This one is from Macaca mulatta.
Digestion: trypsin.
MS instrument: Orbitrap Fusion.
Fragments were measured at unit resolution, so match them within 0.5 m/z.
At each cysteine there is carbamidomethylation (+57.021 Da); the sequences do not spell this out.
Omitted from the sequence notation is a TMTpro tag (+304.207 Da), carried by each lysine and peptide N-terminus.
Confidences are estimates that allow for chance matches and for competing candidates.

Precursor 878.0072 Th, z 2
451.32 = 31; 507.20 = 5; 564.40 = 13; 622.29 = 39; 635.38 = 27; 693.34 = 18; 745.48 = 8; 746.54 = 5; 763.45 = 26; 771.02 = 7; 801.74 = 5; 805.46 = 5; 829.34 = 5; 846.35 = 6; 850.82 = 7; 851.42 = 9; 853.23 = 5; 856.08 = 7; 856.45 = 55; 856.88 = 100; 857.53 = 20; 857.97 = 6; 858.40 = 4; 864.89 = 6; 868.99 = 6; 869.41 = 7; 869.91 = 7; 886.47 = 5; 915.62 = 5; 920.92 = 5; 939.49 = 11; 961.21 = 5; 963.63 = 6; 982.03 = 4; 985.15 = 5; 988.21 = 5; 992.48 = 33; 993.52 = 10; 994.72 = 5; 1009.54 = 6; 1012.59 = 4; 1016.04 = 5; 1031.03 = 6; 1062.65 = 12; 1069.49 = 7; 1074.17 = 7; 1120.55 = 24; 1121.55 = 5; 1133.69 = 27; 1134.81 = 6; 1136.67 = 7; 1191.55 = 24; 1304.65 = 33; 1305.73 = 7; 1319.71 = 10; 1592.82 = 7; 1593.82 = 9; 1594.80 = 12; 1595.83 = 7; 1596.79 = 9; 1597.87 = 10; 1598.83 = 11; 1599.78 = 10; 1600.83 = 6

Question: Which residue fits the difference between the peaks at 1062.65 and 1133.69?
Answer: The interval measures 71.04 and matches alanine (A), residue mass 71.04.

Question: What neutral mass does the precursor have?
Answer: 1754.000 Da, calculated as (m/z − 1.00728) × 2.

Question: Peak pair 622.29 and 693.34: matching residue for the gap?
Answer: The gap comes to 71.05. The residue that fits is alanine (A), residue mass 71.04.

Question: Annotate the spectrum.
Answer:
y_1 451.32
b_2 507.20
y_2 564.40
b_3 622.29
y_3 635.38
b_4 693.34
y_4-H2O 745.48
y_4 763.45
a_5 851.42
prec-H2O 2+ 868.99
b_6 992.48
b_6 M+1 993.52
y_6 1062.65
b_7 1120.55
b_7 M+1 1121.55
y_7 1133.69
y_7 M+1 1134.81
b_8 1191.55
b_9 1304.65
b_9 M+1 1305.73
y_9 1319.71

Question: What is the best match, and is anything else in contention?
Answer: MADAWIQAIK, 99%

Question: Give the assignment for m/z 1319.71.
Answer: The ion observed at m/z 1319.71 is y_9. It represents the last 9 residues (ADAWIQAIK), charge 1+.

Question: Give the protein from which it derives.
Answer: alpha-1,6-mannosyl-glycoprotein 6-beta-N-acetylglucosaminyltransferase (MGAT5, G7NB12), residues 245 to 254.